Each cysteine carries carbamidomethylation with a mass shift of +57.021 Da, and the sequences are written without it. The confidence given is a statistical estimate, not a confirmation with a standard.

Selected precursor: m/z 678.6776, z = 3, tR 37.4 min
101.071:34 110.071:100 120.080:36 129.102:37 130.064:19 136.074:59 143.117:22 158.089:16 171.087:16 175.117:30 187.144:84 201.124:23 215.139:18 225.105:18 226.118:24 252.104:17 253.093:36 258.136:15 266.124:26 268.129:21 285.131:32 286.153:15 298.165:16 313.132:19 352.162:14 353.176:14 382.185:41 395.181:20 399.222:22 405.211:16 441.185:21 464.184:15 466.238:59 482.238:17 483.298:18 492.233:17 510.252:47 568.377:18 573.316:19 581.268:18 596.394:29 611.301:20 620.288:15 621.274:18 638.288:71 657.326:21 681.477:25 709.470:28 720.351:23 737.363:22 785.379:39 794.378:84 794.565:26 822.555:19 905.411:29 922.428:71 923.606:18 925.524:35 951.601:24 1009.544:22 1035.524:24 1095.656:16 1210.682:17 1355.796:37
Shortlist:
- TLPFHQFQIQGVGDYQR - confident
PTMs: none | Formula: C93H136N26O26 | Monoisotopic mass: 2033.0119 Da | Precursor error: -0.5 ppm | Matched intensity: 46% | Bonds covered: 9 of 16 | From protein: Ectonucleoside triphosphate diphosphohydrolase 1 (ENTPD1, G1T3U7) | Observed mass: 2033.011 Da | Stretches of unproven order: T1-L2, P3-Q8, Y15-Q16
Fragment ions: 101.071 [immonium Q] | 110.071 [immonium H] | 120.080 [immonium F] | 136.074 [immonium Y] | 175.117 [y1+] | 187.144 [a2+] | 215.139 [b2+] | 266.124 [internal HQ] | 286.153 [y2-NH3+] | 382.185 [internal PFH] | 466.238 [y3+] | 581.268 [y4+] | 620.288 [y5-H2O+] | 621.274 [y5-NH3+] | 638.288 [y5+] | 737.363 [y6+] | 794.378 [y7+] | 905.411 [y8-NH3+] | 922.428 [y8+] | 1035.524 [y9+]

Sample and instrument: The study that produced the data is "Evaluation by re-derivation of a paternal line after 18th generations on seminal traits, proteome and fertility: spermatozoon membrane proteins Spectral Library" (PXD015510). Species sampled: Oryctolagus cuniculus cuniculus. The study asks whether 18 generations of selection for daily growth in a paternal rabbit line changed seminal traits, seminal plasma and sperm proteome, and fertility, comparing two groups re-derived from vitrified embryos. This dataset is the spectral library for spermatozoon membrane proteins, built from a pool of all membrane samples. The sample: strain: paternal line R; material: spermatozoa. Proteins were proteolysed with trypsin. Recorded on TripleTOF 5600.